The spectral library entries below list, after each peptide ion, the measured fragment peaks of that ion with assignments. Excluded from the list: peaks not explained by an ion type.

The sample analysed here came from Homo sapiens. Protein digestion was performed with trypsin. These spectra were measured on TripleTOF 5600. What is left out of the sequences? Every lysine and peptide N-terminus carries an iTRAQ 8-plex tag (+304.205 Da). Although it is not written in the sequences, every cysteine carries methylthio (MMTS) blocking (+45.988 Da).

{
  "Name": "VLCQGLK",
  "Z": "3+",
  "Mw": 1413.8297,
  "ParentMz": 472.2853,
  "data": [[851.451, 18, "b5+"], [794.426, 5, "b4+"], [732.460, 4, "y4-NH3+"], [666.361, 7, "b3+"], [621.418, 23, "y3+"], [564.399, 14, "y2+"], [517.368, 39, "b2+"], [451.314, 100, "y1+"], [404.281, 61, "b1+"], [376.290, 9, "a1+"], [375.237, 3, "y4++"], [335.082, 4, "internal CQG"], [305.213, 23, "cleaved tag"], [101.072, 3, "imm Q"]]
}
Est. probability: 99%

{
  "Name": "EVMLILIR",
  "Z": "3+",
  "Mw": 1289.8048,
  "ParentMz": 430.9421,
  "data": [[857.550, 6, "y7+"], [777.440, 9, "b4+"], [759.450, 6, "b4-H2O+"], [758.483, 15, "y6+"], [664.362, 58, "b3+"], [636.380, 8, "a3+"], [627.463, 52, "y5+"], [533.312, 62, "b2+"], [514.370, 82, "y4+"], [505.326, 15, "a2+"], [434.251, 100, "b1+"], [406.254, 17, "a1+"], [401.289, 61, "y3+"], [358.214, 15, "internal MLI"], [305.212, 15, "cleaved tag"], [271.177, 15, "y2-NH3+"], [227.175, 20, "internal LI"], [199.181, 66, "internal LI-CO"], [175.117, 44, "y1+"], [104.054, 26, "imm M"]]
}
Est. probability: 99%

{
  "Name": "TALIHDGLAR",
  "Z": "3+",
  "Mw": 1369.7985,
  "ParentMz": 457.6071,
  "data": [[1370.800, 10, "precursor+"], [781.425, 10, "y7+"], [703.454, 22, "b4+"], [668.348, 62, "y6+"], [590.373, 76, "b3+"], [572.364, 4, "b3-H2O+"], [562.382, 18, "a3+"], [531.285, 85, "y5+"], [513.271, 3, "y5-H2O+"], [477.295, 89, "b2+"], [459.285, 24, "b2-H2O+"], [449.295, 13, "a2+"], [416.260, 78, "y4+"], [406.259, 27, "b1+"], [399.239, 4, "y4-NH3+"], [310.115, 7, "internal HDG"], [305.210, 9, "cleaved tag"], [246.154, 6, "y2+"], [229.129, 14, "y2-NH3+"], [185.125, 2, "internal AL"], [175.118, 33, "y1+"], [171.111, 6, "internal GL"], [158.092, 14, "y1-NH3+"], [110.071, 100, "imm H"]]
}
Est. probability: 99%